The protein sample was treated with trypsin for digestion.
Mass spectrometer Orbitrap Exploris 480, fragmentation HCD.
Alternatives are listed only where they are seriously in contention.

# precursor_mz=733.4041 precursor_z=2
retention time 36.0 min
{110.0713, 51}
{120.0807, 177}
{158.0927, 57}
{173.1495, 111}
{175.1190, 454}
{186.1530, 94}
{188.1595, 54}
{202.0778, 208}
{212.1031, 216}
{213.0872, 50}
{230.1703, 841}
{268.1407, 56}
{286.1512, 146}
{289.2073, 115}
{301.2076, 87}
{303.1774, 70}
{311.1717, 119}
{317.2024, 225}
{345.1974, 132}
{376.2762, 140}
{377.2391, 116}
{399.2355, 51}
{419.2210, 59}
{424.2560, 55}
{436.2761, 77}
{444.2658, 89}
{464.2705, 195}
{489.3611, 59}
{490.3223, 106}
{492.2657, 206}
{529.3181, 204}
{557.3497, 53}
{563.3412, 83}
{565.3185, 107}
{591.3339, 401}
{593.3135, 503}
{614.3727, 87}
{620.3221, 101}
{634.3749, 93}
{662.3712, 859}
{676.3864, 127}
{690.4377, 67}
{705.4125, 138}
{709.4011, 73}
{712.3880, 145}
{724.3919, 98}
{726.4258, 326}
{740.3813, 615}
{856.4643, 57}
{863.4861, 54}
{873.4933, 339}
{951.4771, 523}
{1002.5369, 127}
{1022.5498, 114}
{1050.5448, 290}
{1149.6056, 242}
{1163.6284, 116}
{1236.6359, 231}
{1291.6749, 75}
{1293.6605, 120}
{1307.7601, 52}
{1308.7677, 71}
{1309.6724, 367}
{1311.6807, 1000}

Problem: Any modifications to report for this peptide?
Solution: Yes, a TMT 6/10/11-plex tag on the N-terminus.

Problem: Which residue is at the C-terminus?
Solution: Arginine, symbol R.

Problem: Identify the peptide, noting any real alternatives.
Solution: [TMT6plex]-SFEFPNVIQR
How sure: almost certain
Alternatives: -

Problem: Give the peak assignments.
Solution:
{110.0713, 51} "?"
{120.0807, 177} "Imm-F"
{158.0927, 57} "y1-NH3"
{173.1495, 111} "?"
{175.1190, 454} "y1"
{186.1530, 94} "?"
{188.1595, 54} "?"
{202.0778, 208} "?"
{212.1031, 216} "internal PN"
{213.0872, 50} "?"
{230.1703, 841} "cleaved tag"
{268.1407, 56} "?"
{286.1512, 146} "y2-NH3"
{289.2073, 115} "a1"
{301.2076, 87} "?"
{303.1774, 70} "y2"
{311.1717, 119} "internal PNV"
{317.2024, 225} "b1"
{345.1974, 132} "?"
{376.2762, 140} "?"
{377.2391, 116} "?"
{399.2355, 51} "y3-NH3"
{419.2210, 59} "?"
{424.2560, 55} "internal PNVI"
{436.2761, 77} "a2"
{444.2658, 89} "?"
{464.2705, 195} "b2"
{489.3611, 59} "?"
{490.3223, 106} "?"
{492.2657, 206} "?"
{529.3181, 204} "?"
{557.3497, 53} "?"
{563.3412, 83} "?"
{565.3185, 107} "a3"
{591.3339, 401} "?"
{593.3135, 503} "b3"
{614.3727, 87} "?"
{620.3221, 101} "?"
{634.3749, 93} "?"
{662.3712, 859} "?"
{676.3864, 127} "?"
{690.4377, 67} "?"
{705.4125, 138} "?"
{709.4011, 73} "y6-NH3"
{712.3880, 145} "a4"
{724.3919, 98} "p-H2O++"
{726.4258, 326} "y6"
{740.3813, 615} "b4"
{856.4643, 57} "y7-NH3"
{863.4861, 54} "?"
{873.4933, 339} "y7"
{951.4771, 523} "b6"
{1002.5369, 127} "y8"
{1022.5498, 114} "a7"
{1050.5448, 290} "b7"
{1149.6056, 242} "y9"
{1163.6284, 116} "b8"
{1236.6359, 231} "?"
{1291.6749, 75} "?"
{1293.6605, 120} "?"
{1307.7601, 52} "?"
{1308.7677, 71} "?"
{1309.6724, 367} "?"
{1311.6807, 1000} "?"

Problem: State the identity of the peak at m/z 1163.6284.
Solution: m/z 1163.6284 is due to b8, that is, the first 8 residues (SFEFPNVI), charge 1+.

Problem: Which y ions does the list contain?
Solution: y1, y2, y6, y7, y8 and y9.

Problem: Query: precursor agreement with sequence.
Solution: Expected m/z 733.4037; deviation +0.6 ppm.